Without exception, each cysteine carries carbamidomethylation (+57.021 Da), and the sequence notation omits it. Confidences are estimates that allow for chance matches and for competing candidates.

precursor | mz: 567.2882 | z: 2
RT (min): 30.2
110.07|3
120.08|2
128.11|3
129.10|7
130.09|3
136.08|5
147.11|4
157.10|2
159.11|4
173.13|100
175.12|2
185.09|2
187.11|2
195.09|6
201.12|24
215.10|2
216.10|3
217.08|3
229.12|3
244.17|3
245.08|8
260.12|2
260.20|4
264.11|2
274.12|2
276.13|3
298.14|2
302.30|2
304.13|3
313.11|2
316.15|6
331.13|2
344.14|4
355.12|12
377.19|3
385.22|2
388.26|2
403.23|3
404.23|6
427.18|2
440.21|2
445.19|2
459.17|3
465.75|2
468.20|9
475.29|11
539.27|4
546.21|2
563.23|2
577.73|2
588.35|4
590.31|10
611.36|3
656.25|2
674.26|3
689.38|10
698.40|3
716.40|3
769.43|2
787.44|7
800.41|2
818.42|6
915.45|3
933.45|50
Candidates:
1. TVDEVDSQIK	confident, 99%
Elemental formula: C47H80N12O20
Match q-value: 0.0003
Protein match: Nuclear segregation protein Bfr1 (A0A0F7SQN1)
Species: Phaffia rhodozyma
Residues the ladder does not order: T1-V2
Identified fragments:
110.07|3 <unassigned>
120.08|2 <unassigned>
128.11|3 <unassigned>
129.10|7 <y1-H2O>
130.09|3 <y1-NH3>
136.08|5 <unassigned>
147.11|4 <y1>
157.10|2 <unassigned>
159.11|4 <unassigned>
173.13|100 <a2>
175.12|2 <unassigned>
185.09|2 <unassigned>
187.11|2 <int(VD-CO)>
195.09|6 <unassigned>
201.12|24 <b2>
215.10|2 <int(VD)>
216.10|3 <int(SQ)>
217.08|3 <int(DE-CO)>
229.12|3 <int(EV)>
244.17|3 <unassigned>
245.08|8 <int(DE)>
260.12|2 <unassigned>
260.20|4 <y2>
264.11|2 <unassigned>
274.12|2 <unassigned>
276.13|3 <unassigned>
298.14|2 <b3-H2O>
302.30|2 <unassigned>
304.13|3 <unassigned>
313.11|2 <int(DSQ-H2O)>
316.15|6 <b3>
331.13|2 <int(DSQ)>
344.14|4 <int(VDE)>
355.12|12 <unassigned>
377.19|3 <unassigned>
385.22|2 <unassigned>
388.26|2 <y3>
403.23|3 <unassigned>
404.23|6 <unassigned>
427.18|2 <b4-H2O>
440.21|2 <unassigned>
445.19|2 <b4>
459.17|3 <int(DEVD)>
465.75|2 <unassigned>
468.20|9 <unassigned>
475.29|11 <y4>
539.27|4 <unassigned>
546.21|2 <unassigned>
563.23|2 <unassigned>
577.73|2 <unassigned>
588.35|4 <unassigned>
590.31|10 <y5>
611.36|3 <unassigned>
656.25|2 <unassigned>
674.26|3 <unassigned>
689.38|10 <y6>
698.40|3 <unassigned>
716.40|3 <unassigned>
769.43|2 <unassigned>
787.44|7 <unassigned>
800.41|2 <y7-H2O>
818.42|6 <y7>
915.45|3 <y8-H2O>
933.45|50 <y8>

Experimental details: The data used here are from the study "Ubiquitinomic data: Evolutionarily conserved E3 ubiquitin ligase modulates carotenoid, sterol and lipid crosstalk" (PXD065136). organism=Phaffia rhodozyma. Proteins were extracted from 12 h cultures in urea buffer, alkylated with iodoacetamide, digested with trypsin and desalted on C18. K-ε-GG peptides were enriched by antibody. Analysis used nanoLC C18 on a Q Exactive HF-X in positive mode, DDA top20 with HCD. Sample conditions: strain: CBS 6938; material: cells; time: 12 h culture; extract: K-ε-GG ubiquitin remnant peptide enrichment. Proteolysis was carried out with trypsin. Instrument = Q Exactive HF-X; fragmentation = HCD.